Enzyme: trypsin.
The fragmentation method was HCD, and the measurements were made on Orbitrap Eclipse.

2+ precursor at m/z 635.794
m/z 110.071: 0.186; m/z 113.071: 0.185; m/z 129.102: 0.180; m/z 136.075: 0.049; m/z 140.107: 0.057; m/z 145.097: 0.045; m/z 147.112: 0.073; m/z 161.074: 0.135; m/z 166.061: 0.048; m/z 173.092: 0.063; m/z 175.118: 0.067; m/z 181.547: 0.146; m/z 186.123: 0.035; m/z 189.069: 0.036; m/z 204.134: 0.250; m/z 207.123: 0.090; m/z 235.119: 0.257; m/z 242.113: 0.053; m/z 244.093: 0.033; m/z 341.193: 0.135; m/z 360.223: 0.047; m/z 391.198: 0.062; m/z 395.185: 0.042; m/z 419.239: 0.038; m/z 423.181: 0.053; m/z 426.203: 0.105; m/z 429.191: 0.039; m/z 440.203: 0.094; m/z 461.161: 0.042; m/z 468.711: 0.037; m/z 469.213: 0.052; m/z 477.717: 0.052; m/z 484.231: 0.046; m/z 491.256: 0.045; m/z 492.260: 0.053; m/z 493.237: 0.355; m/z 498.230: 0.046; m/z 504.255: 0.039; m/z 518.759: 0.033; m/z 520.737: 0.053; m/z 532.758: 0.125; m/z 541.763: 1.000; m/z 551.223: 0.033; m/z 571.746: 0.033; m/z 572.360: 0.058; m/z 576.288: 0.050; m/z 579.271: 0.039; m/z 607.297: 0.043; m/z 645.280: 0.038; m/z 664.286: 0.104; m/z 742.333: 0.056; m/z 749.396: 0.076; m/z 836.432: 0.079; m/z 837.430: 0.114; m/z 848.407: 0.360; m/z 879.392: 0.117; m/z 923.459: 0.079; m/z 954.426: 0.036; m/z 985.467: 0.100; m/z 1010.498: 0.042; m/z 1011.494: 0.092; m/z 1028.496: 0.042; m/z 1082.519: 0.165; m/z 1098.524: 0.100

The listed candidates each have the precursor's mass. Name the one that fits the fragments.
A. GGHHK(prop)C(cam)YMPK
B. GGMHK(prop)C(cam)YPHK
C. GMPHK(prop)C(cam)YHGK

C = GMPHK(prop)C(cam)YHGK. Matched fragment ions of the b and y series: 1 for A, 1 for B and 13 for C.

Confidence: 0.90
What each peak is:
110.071,imm H
129.102,y1-18
136.075,imm Y
147.112,y1
161.074,a2
186.123,y2-18
189.069,b2
204.134,y2
207.123,int(PH-28)
235.119,int(PH)
341.193,y3
395.185,a4
419.239,int(PHK(prop))
423.181,b4
461.161,int(C(cam)YH)
493.237,y7^2
504.255,y4
541.763,y8^2
579.271,int(PHK(prop)C(cam))
607.297,b5
645.280,int(HK(prop)C(cam)Y)
664.286,y5
742.333,int(PHK(prop)C(cam)Y)
848.407,y6
879.392,int(PHK(prop)C(cam)YH)
985.467,y7
1082.519,y8